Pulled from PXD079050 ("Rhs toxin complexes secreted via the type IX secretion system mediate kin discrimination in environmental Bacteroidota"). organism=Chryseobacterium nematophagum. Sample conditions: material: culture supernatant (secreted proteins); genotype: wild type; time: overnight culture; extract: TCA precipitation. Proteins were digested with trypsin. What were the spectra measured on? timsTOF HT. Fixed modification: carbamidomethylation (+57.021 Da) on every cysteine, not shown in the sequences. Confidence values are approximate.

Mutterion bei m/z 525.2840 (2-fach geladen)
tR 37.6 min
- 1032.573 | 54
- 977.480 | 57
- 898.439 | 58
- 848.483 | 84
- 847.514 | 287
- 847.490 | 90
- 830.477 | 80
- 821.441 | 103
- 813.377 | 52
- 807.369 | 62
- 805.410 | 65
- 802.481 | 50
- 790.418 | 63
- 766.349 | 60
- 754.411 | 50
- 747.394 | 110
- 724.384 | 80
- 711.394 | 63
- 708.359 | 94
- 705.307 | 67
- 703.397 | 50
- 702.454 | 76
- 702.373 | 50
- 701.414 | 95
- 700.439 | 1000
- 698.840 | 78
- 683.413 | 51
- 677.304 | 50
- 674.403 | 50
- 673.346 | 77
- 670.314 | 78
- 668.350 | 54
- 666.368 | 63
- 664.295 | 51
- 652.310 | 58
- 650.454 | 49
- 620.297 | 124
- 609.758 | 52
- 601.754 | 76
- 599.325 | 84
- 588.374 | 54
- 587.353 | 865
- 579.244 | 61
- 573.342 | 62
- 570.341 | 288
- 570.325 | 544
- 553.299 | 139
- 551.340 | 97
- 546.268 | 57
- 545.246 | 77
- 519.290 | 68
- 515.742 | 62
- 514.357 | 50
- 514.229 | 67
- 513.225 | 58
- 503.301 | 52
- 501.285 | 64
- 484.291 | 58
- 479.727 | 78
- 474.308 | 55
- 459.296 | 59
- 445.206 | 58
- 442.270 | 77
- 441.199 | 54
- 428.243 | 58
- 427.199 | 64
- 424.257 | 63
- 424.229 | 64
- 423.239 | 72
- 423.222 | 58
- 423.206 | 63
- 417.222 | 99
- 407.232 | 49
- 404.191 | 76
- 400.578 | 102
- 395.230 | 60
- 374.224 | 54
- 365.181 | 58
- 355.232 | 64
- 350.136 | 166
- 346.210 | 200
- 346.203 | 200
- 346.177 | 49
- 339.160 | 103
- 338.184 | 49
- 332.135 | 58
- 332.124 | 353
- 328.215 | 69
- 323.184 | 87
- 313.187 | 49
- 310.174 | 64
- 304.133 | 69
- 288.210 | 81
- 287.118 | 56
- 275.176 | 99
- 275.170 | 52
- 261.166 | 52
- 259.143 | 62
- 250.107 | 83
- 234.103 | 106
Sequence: DSFIQLAQK
Certainty: 0.99
Modifications: none | Chemical formula: C47H76N12O15 | Theoretical neutral mass: 1048.5553 Da | Error: -1.8 ppm | Cleavages seen: 6 of 8 | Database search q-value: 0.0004 | Residues whose order the peaks leave open: D1-S2, Q8-K9
Ions assigned: 275.170 [y2], 313.187 [int QLA], 332.124 [b3-H2O], 346.210 [y3], 350.136 [b3], 424.257 [y7^2+], 442.270 [y4-NH3], 445.206 [b4-H2O], 459.296 [y4], 570.325 [y5-NH3], 587.353 [y5], 683.413 [y6-NH3], 700.439 [y6], 830.477 [y7-NH3], 847.514 [y7]